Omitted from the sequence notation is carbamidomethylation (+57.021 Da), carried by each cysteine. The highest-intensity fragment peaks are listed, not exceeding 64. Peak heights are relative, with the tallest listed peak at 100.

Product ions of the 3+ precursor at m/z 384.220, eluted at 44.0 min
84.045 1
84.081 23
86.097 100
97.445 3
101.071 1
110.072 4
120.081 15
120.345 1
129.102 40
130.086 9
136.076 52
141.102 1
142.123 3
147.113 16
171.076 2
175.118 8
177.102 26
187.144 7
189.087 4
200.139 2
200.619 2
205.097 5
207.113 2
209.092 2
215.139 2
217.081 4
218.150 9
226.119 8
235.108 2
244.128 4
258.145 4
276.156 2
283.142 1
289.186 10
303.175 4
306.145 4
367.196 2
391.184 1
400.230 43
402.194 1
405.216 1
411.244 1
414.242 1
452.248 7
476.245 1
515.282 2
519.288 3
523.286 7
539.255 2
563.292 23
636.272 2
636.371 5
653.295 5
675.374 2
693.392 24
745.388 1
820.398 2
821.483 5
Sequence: ITDKGLAYAAK
How sure: 0.99
Close rivals: n/a
PTMs: none | Chemical formula: C52H87N13O16 | Calculated mass: 1149.6394 Da | Matched intensity: 66% | Bond coverage: 10 of 10 | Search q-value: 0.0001 | Neutral mass: 1149.638 Da | Order taken from the database: none
Marked peaks:
84.08 imm K-17
86.10 imm L/I
129.10 y1-18
130.09 y1-17
136.08 imm Y
147.11 y1
187.14 a2
189.09 int TD-28
200.14 y2-18
207.11 int AY-28
215.14 b2
217.08 int TD
218.15 y2
235.11 int AY
244.13 int DK
258.15 b5^2
289.19 y3
306.15 int AYA
405.22 int GLAY
411.24 y8^2
452.25 y4
515.28 b5
519.29 y10^2
523.29 y5
636.37 y6
693.39 y7
821.48 y8

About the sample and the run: Proteolytic enzyme: trypsin. The peptides were measured on Q Exactive Plus.